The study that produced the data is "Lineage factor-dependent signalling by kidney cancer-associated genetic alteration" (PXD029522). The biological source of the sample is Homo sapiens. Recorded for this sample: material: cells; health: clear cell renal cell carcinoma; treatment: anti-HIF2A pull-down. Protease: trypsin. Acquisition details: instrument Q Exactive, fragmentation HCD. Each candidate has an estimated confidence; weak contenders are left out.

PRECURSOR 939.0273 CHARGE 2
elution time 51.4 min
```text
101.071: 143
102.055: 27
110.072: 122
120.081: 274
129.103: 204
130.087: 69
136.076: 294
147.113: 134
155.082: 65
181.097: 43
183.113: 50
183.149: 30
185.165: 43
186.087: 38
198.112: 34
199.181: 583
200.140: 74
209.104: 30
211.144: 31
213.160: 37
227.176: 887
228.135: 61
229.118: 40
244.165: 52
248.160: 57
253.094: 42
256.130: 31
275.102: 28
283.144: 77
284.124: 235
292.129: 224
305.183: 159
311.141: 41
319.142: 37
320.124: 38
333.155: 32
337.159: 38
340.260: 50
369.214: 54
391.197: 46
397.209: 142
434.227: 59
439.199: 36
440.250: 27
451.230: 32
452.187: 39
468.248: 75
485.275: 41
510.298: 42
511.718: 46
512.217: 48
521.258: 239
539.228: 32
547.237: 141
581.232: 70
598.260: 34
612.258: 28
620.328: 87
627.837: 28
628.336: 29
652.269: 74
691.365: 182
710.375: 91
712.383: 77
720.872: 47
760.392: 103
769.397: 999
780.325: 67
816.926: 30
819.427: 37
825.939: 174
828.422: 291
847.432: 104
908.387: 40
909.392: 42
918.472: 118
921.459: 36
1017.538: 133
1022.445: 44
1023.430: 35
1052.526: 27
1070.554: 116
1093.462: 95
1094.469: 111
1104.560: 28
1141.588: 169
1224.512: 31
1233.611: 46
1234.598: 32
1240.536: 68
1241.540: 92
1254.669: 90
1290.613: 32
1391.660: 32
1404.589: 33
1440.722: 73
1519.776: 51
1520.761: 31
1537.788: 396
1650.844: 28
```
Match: LLLPGELAK(+114.03)HAVSEGTK (confidence 0.90)
Calculated monoisotopic mass: 1876.0306 Da
Bonds covered: 14 of 16
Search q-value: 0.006
Neutral mass: 1876.040 Da
Peak identities: 102.06 (immonium E) | 110.07 (immonium H) | 129.10 (y1-H2O) | 130.09 (y1-NH3) | 147.11 (y1) | 155.08 (internal-PG) | 183.15 (internal-LP-CO) | 199.18 (a2) | 209.10 (internal-HA) | 211.14 (internal-LP) | 227.18 (b2) | 248.16 (y2) | 284.12 (internal-PGE) | 305.18 (y3) | 340.26 (b3) | 397.21 (internal-LPGE) | 434.23 (y4) | 451.23 (internal-AK(+114.03)H) | 468.25 (internal-PGELA) | 521.26 (y5) | 620.33 (y6) | 627.84 (y11++) | 628.34 (y11++ 13C) | 691.37 (y7) | 710.38 (internal-PGELAK(+114.03)) | 720.87 (y13++) | 760.39 (y14-H2O++) | 769.40 (y14++) | 825.94 (y15++) | 828.42 (y8) | 1070.55 (y9) | 1141.59 (y10) | 1254.67 (y11) | 1519.78 (y14-H2O) | 1520.76 (y14-NH3) | 1537.79 (y14)